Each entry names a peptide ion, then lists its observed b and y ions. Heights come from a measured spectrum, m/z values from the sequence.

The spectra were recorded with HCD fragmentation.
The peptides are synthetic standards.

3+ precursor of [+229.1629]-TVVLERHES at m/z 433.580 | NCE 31
(106.050,8) y1+
(264.630,3) y4++
(329.151,2) y5++
(331.218,26) b1+
(372.151,6) y3+
(385.693,5) y6++
(430.286,100) b2+
(435.227,3) y7++
(464.295,49) b6++
(528.253,11) y4+
(529.355,60) b3+
(532.824,47) b7++
(597.346,4) b8++
(642.439,8) b4+
(657.295,44) y5+
(770.379,53) y6+
(869.448,8) y7+
(927.582,6) b6+

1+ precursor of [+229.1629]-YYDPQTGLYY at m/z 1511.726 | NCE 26
(393.234,5) b1+
(556.297,6) b2+
(671.324,100) b3+
(768.377,2) b4+
(841.409,17) y7+
(896.435,13) b5+
(956.436,1) y8+
(997.483,12) b6+
(1054.504,12) b7+
(1119.499,1) y9+
(1167.588,30) b8+
(1330.652,27) b9+

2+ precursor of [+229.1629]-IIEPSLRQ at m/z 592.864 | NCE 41
(147.076,14) y1+
(303.178,6) y2+
(343.254,64) b1+
(416.262,5) y3+
(456.338,44) b2+
(503.294,3) y4+
(519.829,12) b7++
(585.381,100) b3+
(600.346,85) y5+
(682.434,8) b4+
(729.389,8) y6+
(769.466,37) b5+
(842.473,26) y7+
(882.550,11) b6+

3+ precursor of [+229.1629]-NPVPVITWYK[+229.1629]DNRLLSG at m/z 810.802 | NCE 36
(163.071,6) y2+
(344.213,100) b1+
(441.266,21) b2+
(540.334,74) b3+
(647.869,8) y9++
(659.383,77) y6+
(736.456,18) b5+
(740.909,9) y10++
(774.410,11) y7+
(791.433,12) y11++
(828.997,12) b10++
(849.540,13) b6+
(886.511,52) b11++
(946.036,75) y14++
(950.587,12) b7+
(1044.096,42) y16++
(1131.668,10) y8+
(1294.732,10) y9+
(1480.811,5) y10+
(1581.859,7) y11+
(1891.064,11) y14+

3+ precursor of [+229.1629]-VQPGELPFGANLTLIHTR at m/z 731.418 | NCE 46
(175.119,15) y1+
(207.116,1) y3++
(276.167,9) y2+
(329.239,48) b1+
(413.226,15) y3+
(457.297,100) b2+
(526.310,10) y4+
(554.350,2) b3+
(611.371,19) b4+
(639.394,9) y5+
(740.414,76) b5+
(853.498,21) b6+
(950.551,2) b7+
(967.568,3) y8+
(1038.605,2) y9+
(1095.627,6) y10+
(1097.619,1) b8+
(1242.695,3) y11+
(1339.721,2) b11+

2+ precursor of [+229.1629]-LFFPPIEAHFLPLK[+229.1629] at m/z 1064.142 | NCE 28
(343.254,24) b1+
(376.276,16) y1+
(490.323,29) b2+
(586.413,68) y3+
(637.391,100) b3+
(699.497,14) y4+
(714.898,7) b10++
(734.444,9) b4+
(745.950,54) y11++
(771.440,8) b11++
(819.484,12) y12++
(846.565,10) y5+
(876.508,6) b13++
(893.019,6) y13++
(983.624,5) y6+
(1054.661,7) y7+
(1073.623,9) b7+
(1144.660,5) b8+
(1281.719,6) b9+
(1490.893,27) y11+
(1541.872,9) b11+

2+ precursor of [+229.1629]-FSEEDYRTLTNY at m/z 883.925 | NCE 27
(182.081,1) y1+
(296.124,1) y2+
(377.239,8) b1+
(464.271,4) b2+
(578.777,7) b7++
(593.313,6) b3+
(629.301,2) b8++
(685.843,2) b9++
(722.356,6) b4+
(767.405,4) y6+
(793.388,17) b11++
(837.383,95) b5+
(930.468,100) y7+
(1000.446,3) b6+
(1045.495,5) y8+
(1156.547,2) b7+
(1174.537,7) y9+
(1303.580,3) y10+
(1390.612,12) y11+

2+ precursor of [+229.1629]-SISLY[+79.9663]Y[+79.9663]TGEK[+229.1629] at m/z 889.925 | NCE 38
(317.202,100) b1+
(376.276,85) y1+
(430.286,67) b2+
(505.318,12) y2+
(517.318,47) b3+
(562.340,40) y3+
(630.402,27) b4+
(663.387,29) y4+
(873.432,16) b5+
(906.417,15) y5+
(1116.462,7) b6+
(1149.447,9) y6+
(1262.531,6) y7+
(1349.563,10) y8+
(1403.573,7) b9+

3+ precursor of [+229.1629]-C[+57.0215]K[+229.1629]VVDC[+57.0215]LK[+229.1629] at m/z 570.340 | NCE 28
(374.233,20) b2++
(376.276,30) y1+
(390.201,10) b1+
(423.767,38) b3++
(473.301,26) b4++
(489.360,13) y2+
(530.815,100) b5++
(610.830,20) b6++
(649.390,65) y3+
(660.410,12) y7++
(667.372,8) b7++
(747.459,2) b2+
(764.417,35) y4+
(846.527,5) b3+
(863.486,23) y5+
(945.596,3) b4+
(962.554,10) y6+
(1060.623,10) b5+
(1220.653,2) b6+

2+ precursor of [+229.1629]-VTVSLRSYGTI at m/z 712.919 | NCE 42
(132.102,19) y1+
(233.150,26) y2+
(290.171,4) y3+
(329.239,94) b1+
(430.286,71) b2+
(443.290,30) b6++
(486.806,8) b7++
(529.355,63) b3+
(568.337,2) b8++
(596.848,6) b9++
(616.387,100) b4+
(647.372,9) b10++
(696.367,12) y6+
(729.471,29) b5+
(809.452,8) y7+
(896.484,13) y8+
(995.552,12) y9+
(1096.600,42) y10+

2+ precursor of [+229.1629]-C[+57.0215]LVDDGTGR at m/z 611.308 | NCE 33
(175.119,13) y1+
(232.140,2) y2+
(390.210,100) y4+
(503.285,10) b2+
(505.237,47) y5+
(620.263,4) y6+
(717.380,47) b4+
(719.332,5) y7+
(832.416,56) y8+
(889.429,5) b6+
(990.476,4) b7+
(1047.498,4) b8+

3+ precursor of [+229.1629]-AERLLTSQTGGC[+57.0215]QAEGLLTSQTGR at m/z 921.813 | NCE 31
(175.119,5) y1+
(232.140,3) y2+
(333.188,5) y3+
(461.247,3) y4+
(500.803,3) b7++
(548.279,15) y5+
(564.832,10) b8++
(615.356,8) b9++
(643.867,8) b10++
(649.326,26) y6+
(672.378,5) b11++
(752.393,21) b12++
(762.410,28) y7+
(816.422,41) b13++
(851.941,31) b14++
(875.495,8) y8+
(916.462,100) b15++
(932.516,46) y9+
(944.973,33) b16++
(1001.515,31) b17++
(1058.057,15) b18++
(1061.559,31) y10+
(1108.581,8) b19++
(1128.657,5) b8+
(1132.596,33) y11+
(1167.595,5) y22++
(1216.126,5) b21++
(1229.705,5) b9+
(1232.116,3) y23++
(1260.654,13) y12+
(1266.650,3) b22++
(1286.727,5) b10+
(1295.161,5) b23++
(1343.748,5) b11+
(1477.706,3) y14+
(1503.779,3) b12+
(1534.728,8) y15+
(1635.776,3) y16+

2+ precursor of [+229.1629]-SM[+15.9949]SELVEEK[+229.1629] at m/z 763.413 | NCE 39
(317.202,62) b1+
(376.276,100) y1+
(464.238,8) b2+
(488.282,1) y6++
(505.318,64) y2+
(551.270,4) b3+
(634.361,61) y3+
(680.312,14) b4+
(733.429,40) y4+
(793.396,12) b5+
(846.513,25) y5+
(892.465,8) b6+
(975.556,18) y6+
(1021.507,4) b7+
(1062.588,16) y7+
(1150.550,3) b8+

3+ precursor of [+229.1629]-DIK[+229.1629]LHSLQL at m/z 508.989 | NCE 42
(132.102,5) y1+
(260.160,2) y2+
(345.197,8) b1+
(408.273,43) b3++
(458.281,3) b2+
(464.815,100) b4++
(533.345,27) b5++
(534.342,3) y7++
(576.861,14) b6++
(633.403,2) b7++
(815.539,1) b3+